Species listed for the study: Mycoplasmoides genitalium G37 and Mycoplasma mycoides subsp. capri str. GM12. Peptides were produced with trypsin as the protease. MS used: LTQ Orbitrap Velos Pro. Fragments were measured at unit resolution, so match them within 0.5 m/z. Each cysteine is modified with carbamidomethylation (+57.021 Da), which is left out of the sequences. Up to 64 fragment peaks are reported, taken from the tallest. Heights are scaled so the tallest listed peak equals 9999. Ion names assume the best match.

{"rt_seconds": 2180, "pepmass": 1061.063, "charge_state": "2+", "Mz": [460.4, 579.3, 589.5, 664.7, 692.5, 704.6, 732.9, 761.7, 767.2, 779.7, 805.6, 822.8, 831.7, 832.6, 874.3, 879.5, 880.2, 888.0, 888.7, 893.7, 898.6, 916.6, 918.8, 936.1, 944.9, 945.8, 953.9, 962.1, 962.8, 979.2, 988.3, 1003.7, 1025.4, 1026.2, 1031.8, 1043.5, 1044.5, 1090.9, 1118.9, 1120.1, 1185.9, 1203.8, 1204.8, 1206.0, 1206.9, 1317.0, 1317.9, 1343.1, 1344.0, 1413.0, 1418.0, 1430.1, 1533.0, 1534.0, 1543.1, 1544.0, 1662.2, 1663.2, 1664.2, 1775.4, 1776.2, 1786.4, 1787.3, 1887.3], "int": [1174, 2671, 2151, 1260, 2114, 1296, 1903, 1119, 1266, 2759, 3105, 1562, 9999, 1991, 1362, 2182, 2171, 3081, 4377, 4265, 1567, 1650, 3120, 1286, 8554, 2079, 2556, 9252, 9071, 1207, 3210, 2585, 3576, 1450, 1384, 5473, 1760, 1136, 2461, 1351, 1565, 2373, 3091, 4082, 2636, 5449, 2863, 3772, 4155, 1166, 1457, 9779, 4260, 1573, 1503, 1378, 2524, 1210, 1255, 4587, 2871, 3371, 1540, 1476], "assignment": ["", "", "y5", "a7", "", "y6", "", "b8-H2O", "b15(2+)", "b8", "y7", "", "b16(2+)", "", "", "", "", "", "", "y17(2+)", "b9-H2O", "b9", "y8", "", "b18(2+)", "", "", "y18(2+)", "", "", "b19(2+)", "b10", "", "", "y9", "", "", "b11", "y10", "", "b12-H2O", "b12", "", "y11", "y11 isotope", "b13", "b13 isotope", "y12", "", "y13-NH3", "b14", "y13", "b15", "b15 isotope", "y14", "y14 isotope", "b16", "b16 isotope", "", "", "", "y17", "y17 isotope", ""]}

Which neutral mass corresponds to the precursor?
That works out to 2120.111 Da: (m/z − 1.00728) × 2.

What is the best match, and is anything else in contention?
VVHGGEISHSSIITDEILSK 0.99

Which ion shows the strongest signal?
The m/z 831.7 peak is b16(2+), meaning the first 16 residues (VVHGGEISHSSIITDE), charge 2+.